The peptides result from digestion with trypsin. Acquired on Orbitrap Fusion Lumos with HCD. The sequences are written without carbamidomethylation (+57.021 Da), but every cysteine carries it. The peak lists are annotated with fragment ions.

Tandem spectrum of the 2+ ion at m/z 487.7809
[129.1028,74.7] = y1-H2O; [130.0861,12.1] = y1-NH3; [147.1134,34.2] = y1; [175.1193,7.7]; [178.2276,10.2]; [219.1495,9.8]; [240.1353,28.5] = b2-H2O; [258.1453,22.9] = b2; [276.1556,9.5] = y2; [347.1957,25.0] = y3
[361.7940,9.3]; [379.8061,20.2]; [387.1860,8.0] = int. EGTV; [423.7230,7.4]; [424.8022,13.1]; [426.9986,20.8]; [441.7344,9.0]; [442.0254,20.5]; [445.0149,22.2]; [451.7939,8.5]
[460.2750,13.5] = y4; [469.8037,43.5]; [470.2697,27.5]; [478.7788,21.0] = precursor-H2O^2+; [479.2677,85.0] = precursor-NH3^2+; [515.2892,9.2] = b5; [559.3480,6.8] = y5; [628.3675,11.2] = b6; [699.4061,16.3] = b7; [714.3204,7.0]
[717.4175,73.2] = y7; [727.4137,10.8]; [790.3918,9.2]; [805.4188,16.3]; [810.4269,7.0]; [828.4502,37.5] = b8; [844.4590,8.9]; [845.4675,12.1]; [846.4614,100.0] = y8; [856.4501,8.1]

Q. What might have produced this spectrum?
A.
1) KEGTVIAEK - 0.99

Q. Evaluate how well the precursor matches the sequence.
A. Theoretical m/z = 487.7795, thus error = +2.9 ppm.